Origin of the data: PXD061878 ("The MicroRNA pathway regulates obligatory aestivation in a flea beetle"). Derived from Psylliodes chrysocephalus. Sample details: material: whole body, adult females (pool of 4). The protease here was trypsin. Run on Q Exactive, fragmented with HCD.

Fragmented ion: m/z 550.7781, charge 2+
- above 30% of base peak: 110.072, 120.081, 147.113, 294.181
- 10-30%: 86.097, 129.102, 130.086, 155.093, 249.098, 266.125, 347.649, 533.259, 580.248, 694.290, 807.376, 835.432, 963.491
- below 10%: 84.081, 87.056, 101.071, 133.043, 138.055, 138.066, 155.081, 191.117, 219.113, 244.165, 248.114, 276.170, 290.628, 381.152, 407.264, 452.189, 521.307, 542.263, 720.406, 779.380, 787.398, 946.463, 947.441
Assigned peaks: 84.081 [Imm-K-NH3], 86.097 [Imm-L/I], 87.056 [Imm-N], 101.071 [Imm-Q], 110.072 [Imm-H], 120.081 [Imm-F], 129.102 [y1-H2O], 130.086 [y1-NH3], 147.113 [y1], 248.114 [b2-H2O], 249.098 [b2-NH3], 266.125 [b2], 276.170 [y2-H2O], 290.628 [b5²⁺], 294.181 [y2], 347.649 [b6²⁺], 381.152 [b3], 407.264 [y3], 452.189 [b4], 521.307 [y4], 542.263 [precursor-NH3²⁺], 580.248 [b5], 694.290 [b6], 720.406 [y6], 779.380 [a7], 807.376 [b7], 835.432 [y7], 946.463 [y8-NH3], 963.491 [y8]
Sequence: HQDAQNLFK (0.99)
Chemical formula: C48H73N15O15
Calculated monoisotopic mass: 1099.5411 Da
Matched intensity: 86%
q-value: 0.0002